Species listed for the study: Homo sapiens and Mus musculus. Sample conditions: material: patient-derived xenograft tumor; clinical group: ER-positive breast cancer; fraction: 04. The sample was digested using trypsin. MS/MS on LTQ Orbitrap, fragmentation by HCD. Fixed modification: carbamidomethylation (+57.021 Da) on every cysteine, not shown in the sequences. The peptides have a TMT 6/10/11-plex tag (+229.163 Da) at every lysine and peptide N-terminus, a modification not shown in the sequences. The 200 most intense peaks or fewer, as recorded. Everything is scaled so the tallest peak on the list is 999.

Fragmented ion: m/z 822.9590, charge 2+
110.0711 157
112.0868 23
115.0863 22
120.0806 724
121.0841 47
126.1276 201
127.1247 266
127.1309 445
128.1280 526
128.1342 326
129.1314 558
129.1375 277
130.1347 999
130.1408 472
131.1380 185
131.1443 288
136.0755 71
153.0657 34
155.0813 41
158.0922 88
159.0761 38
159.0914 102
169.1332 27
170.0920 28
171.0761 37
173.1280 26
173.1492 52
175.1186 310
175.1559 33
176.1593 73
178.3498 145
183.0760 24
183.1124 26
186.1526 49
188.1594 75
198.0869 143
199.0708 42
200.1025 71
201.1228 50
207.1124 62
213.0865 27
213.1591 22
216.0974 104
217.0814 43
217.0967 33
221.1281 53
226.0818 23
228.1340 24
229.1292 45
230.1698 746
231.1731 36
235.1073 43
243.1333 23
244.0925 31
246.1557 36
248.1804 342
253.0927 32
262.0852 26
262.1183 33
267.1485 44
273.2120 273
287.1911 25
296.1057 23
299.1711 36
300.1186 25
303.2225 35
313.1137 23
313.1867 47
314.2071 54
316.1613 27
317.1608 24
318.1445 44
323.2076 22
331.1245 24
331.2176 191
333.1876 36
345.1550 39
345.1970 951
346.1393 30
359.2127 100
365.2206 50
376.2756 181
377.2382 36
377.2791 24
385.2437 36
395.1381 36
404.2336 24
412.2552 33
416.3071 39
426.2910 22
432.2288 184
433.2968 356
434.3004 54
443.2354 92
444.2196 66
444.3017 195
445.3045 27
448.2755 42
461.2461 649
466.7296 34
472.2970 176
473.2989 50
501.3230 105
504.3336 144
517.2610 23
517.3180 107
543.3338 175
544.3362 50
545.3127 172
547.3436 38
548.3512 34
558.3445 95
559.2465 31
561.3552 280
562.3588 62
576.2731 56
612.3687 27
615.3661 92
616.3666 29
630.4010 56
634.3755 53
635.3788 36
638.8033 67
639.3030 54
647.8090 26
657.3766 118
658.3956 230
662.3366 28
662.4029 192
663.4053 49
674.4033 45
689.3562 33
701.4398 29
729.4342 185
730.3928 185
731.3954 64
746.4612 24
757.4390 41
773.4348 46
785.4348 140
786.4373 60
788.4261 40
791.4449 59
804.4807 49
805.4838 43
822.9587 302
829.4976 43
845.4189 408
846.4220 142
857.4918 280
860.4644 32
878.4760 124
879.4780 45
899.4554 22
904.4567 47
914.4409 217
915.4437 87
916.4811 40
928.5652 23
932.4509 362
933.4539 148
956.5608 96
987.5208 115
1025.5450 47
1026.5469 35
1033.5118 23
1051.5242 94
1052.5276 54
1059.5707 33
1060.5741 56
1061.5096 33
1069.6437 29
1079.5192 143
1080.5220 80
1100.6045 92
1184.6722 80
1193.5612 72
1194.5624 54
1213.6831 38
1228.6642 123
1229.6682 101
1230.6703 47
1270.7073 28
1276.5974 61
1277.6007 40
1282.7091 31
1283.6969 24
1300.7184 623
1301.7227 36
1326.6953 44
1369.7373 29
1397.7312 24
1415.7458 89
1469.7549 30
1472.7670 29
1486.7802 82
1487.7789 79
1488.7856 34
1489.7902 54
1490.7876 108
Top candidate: N[Deamidated]SILAQVLDQSAR
Confidence in the match: 0.99
Alternative assignments: none
Modifications: deamidation on N1
Calculated mass: 1643.9045 Da
Precursor mass error: -0.7 ppm
Intensity explained: 50%
Bonds covered: 12 of 12
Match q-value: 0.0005
Order not shown by the fragments: none
Peaks accounted for: 112.0868 -> imm. R-NH3 | 126.1276 -> tag reporter | 127.1247 -> tag reporter | 127.1309 -> tag reporter | 128.1280 -> tag reporter | 128.1342 -> tag reporter | 129.1314 -> tag reporter | 129.1375 -> tag reporter | 130.1347 -> tag reporter | 130.1408 -> tag reporter | 131.1380 -> tag reporter | 131.1443 -> tag reporter | 158.0922 -> y1-NH3 | 175.1186 -> y1 | 229.1292 -> y2-NH3 | 230.1698 -> whole tag | 231.1731 -> whole tag M+1 | 246.1557 -> y2 | 299.1711 -> AQV internal | 313.1137 -> DQS-H2O internal | 313.1867 -> LAQ internal | 314.2071 -> SIL internal | 316.1613 -> y3-NH3 | 331.1245 -> DQS internal | 333.1876 -> y3 | 345.1970 -> b1 | 385.2437 -> SILA internal | 404.2336 -> a2 | 412.2552 -> LAQV internal | 432.2288 -> b2 | 443.2354 -> y4-H2O | 444.2196 -> y4-NH3 | 461.2461 -> y4 | 517.3180 -> a3 | 545.3127 -> b3 | 559.2465 -> y5-NH3 | 576.2731 -> y5 | 630.4010 -> a4 | 658.3956 -> b4 | 689.3562 -> y6 | 701.4398 -> a5 | 729.4342 -> b5 | 788.4261 -> y7 | 822.9587 -> precursor++ | 829.4976 -> a6 | 857.4918 -> b6 | 899.4554 -> y8-NH3 | 916.4811 -> y8 | 928.5652 -> a7 | 956.5608 -> b7 | 987.5208 -> y9 | 1069.6437 -> b8 | 1100.6045 -> y10 | 1184.6722 -> b9 | 1213.6831 -> y11 | 1282.7091 -> y12-H2O | 1283.6969 -> y12-NH3 | 1300.7184 -> y12 | 1301.7227 -> y12 M+1